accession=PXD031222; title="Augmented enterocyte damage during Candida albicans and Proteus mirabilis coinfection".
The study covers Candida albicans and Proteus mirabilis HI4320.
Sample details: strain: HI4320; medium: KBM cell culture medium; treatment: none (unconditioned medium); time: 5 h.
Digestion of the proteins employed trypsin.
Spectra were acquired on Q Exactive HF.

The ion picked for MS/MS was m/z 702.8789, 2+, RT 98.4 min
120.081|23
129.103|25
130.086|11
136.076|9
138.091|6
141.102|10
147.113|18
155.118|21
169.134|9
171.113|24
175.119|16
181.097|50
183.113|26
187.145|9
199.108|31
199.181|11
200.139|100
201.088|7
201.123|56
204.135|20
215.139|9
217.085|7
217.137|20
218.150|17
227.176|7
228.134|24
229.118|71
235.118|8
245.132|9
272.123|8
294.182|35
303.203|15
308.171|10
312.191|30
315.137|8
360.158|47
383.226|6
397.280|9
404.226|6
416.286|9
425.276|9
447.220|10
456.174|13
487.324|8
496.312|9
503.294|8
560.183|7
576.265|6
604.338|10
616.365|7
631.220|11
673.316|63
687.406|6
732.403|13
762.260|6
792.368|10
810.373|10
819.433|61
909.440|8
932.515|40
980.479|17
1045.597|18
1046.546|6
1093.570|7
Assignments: 175.119 = y(1); 404.226 = y(3); 503.294 = y(4); 604.338 = y(5); 732.403 = y(6); 819.433 = y(7); 932.515 = y(8); 1045.597 = y(9); 229.118 = b(2); 360.158 = b(3); 201.123 = a(2)
Peptide: DLMLISQTVQTR
How sure: 99%
Mods: none | Molecular formula: C59H105N17O20S | Monoisotopic mass: 1403.7442 Da | Matched intensity: 29% | Backbone bonds with an ion: 9 of 11 | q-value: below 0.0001 | Observed mass: 1403.743 Da | Order taken from the database: D1-L2, Q10-T11
Apparently also in the isolation window: NLMDDEAEALVGK (2+), giving 147.113 = y(1); 204.135 = y(2); 228.134 = b(2); 303.203 = y(3); 416.286 = y(4); 487.324 = y(5); 616.365 = y(6); 687.406 = y(7)